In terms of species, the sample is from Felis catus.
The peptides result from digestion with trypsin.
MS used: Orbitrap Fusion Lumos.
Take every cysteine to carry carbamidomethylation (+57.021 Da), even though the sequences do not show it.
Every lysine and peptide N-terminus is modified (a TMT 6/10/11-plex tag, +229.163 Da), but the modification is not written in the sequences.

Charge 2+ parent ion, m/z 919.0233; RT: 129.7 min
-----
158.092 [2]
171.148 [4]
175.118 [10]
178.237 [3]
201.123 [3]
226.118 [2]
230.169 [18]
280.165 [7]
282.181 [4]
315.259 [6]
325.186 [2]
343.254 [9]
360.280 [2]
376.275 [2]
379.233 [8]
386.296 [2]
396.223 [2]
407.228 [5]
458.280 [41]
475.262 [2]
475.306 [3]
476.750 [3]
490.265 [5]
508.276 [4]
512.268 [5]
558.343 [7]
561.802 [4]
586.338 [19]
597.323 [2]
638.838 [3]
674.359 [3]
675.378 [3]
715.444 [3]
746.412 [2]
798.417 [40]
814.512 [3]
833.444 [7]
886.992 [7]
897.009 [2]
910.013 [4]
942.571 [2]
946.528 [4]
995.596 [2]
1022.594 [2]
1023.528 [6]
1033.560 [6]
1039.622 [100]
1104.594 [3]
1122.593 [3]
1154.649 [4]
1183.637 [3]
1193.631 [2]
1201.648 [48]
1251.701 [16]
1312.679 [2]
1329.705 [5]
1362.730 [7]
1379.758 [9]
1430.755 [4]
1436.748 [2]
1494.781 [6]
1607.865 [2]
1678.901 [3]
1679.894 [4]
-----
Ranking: {"LDQPDPGAVATAAILR": "99%"}
Modifications: only the fixed ones
Chemical formula: C78[13C]4H138N21[15N]O25
Monoisotopic mass: 1836.0308 Da
Matched intensity: 65%
Backbone bonds with an ion: 11 of 15
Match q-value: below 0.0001
Protein match: Triokinase/FMN cyclase (TKFC, A0ABI8ABE6)
Residues: 552-567
Species: Felis catus
Neutral mass: 1836.032 Da
Stretches of unproven order: G7-A8, T11-A13
Labelled peaks:
-----
158.092 [2] "y1-NH3"
171.148 [4] "n/a"
175.118 [10] "y1"
178.237 [3] "n/a"
201.123 [3] "n/a"
226.118 [2] "int(QP)"
230.169 [18] "intact tag"
280.165 [7] "n/a"
282.181 [4] "n/a"
315.259 [6] "a1"
325.186 [2] "int(PGAV)"
343.254 [9] "b1"
360.280 [2] "n/a"
376.275 [2] "n/a"
379.233 [8] "n/a"
386.296 [2] "n/a"
396.223 [2] "int(PGAVA)"
407.228 [5] "n/a"
458.280 [41] "b2"
475.262 [2] "n/a"
475.306 [3] "n/a"
476.750 [3] "n/a"
490.265 [5] "n/a"
508.276 [4] "n/a"
512.268 [5] "n/a"
558.343 [7] "a3"
561.802 [4] "n/a"
586.338 [19] "b3"
597.323 [2] "n/a"
638.838 [3] "n/a"
674.359 [3] "n/a"
675.378 [3] "n/a"
715.444 [3] "y7"
746.412 [2] "n/a"
798.417 [40] "b5"
814.512 [3] "y8"
833.444 [7] "n/a"
886.992 [7] "n/a"
897.009 [2] "n/a"
910.013 [4] "precursor-H2O²⁺"
942.571 [2] "y10"
946.528 [4] "n/a"
995.596 [2] "n/a"
1022.594 [2] "y11-NH3"
1023.528 [6] "b8"
1033.560 [6] "n/a"
1039.622 [100] "y11"
1104.594 [3] "b9-H2O"
1122.593 [3] "b9"
1154.649 [4] "y12"
1183.637 [3] "n/a"
1193.631 [2] "b10"
1201.648 [48] "n/a"
1251.701 [16] "y13"
1312.679 [2] "n/a"
1329.705 [5] "n/a"
1362.730 [7] "y14-NH3"
1379.758 [9] "y14"
1430.755 [4] "n/a"
1436.748 [2] "b13"
1494.781 [6] "y15"
1607.865 [2] "n/a"
1678.901 [3] "n/a"
1679.894 [4] "n/a"
-----